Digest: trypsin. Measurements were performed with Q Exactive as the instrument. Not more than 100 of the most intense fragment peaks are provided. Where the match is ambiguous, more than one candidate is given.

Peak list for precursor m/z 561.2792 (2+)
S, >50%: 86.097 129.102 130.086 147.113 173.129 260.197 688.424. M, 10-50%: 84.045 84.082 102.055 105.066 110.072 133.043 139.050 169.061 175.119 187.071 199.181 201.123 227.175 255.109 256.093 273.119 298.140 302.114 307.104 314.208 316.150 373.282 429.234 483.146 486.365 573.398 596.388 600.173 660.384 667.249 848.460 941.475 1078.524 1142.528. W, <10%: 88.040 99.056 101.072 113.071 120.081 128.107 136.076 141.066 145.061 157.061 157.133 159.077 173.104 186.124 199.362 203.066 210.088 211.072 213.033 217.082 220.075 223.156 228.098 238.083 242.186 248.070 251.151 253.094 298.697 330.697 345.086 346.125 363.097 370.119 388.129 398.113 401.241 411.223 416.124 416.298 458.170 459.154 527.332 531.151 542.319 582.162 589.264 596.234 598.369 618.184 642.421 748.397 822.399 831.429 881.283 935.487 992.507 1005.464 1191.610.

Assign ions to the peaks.
E-H2O immonium 84.045; K-NH3 immonium 84.082; L/I immonium 86.097; a1 102.055; y1-H2O 129.102; y1-NH3 130.086; C(cam) immonium 133.043; y1 147.113; a2 159.077; b2-H2O 169.061; b2 187.071; y2-H2O 242.186; b3-H2O 256.093; y2 260.197; N(deam)SI-H2O internal 298.140; SIL internal 314.208; N(deam)SI internal 316.150; SC(cam)N(deam)-H2O internal 345.086; SC(cam)N(deam) internal 363.097; y3 373.282; b4-H2O 416.124; N(deam)SIL internal 429.234; y4 486.365; b5-H2O 531.151; y5 573.398; b6-H2O 618.184; y6 688.424; y7-NH3 831.429; y7 848.460; y8 935.487; y9 992.507

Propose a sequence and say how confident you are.
EGSC(cam)N(deam)SILIK 99%

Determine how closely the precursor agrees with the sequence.
With a calculated m/z of 561.2790, the error comes to +0.4 ppm.